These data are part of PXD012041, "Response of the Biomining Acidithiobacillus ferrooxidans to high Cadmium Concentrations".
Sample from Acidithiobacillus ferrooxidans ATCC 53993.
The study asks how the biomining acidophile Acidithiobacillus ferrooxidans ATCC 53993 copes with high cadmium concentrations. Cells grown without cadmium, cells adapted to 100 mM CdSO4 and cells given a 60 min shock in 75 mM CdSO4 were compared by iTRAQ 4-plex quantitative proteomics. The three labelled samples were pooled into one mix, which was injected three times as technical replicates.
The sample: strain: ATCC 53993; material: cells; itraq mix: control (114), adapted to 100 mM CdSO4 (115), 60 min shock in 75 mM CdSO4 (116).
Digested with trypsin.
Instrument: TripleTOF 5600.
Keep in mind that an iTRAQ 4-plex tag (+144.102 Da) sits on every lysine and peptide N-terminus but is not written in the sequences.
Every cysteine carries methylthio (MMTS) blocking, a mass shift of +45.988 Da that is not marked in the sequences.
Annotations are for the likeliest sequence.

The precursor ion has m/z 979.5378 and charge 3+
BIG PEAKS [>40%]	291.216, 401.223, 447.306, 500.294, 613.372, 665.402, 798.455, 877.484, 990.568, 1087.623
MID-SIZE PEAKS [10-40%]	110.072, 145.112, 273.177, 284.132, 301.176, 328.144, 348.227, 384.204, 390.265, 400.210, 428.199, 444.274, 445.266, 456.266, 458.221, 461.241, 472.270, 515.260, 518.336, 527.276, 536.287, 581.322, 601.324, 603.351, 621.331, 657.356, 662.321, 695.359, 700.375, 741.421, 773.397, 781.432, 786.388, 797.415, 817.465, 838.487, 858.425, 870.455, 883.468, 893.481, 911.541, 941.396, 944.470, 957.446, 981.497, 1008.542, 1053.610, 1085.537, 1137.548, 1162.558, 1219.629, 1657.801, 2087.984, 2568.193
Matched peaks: 110.072 [immonium H] | 291.216 [y1] | 384.204 [b2-NH3] | 401.223 [b2] | 447.306 [y3] | 500.294 [b3] | 518.336 [y4] | 613.372 [b4] | 665.402 [y5] | 741.421 [b5] | 781.432 [b6-NH3] | 798.455 [b6] | 877.484 [y7] | 911.541 [b7] | 990.568 [y8] | 1053.610 [b9] | 1087.623 [y9] | 1657.801 [y15]
Peptide: QQVIQGLAALLGDSSSHPLPDFAGVK - 99%
Molecular formula: C126[13C]6H214N34[15N]2O39; Calculated mass: 2935.6011 Da; Intensity explained: 41%; Bonds covered: 15 of 25; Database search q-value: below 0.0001; Protein match: ATP-binding protein (DN052_04320, A0A2W1K5Q9); Position in protein: 4-29; Protein's organism: Acidithiobacillus ferrooxidans; Observed mass: 2935.592 Da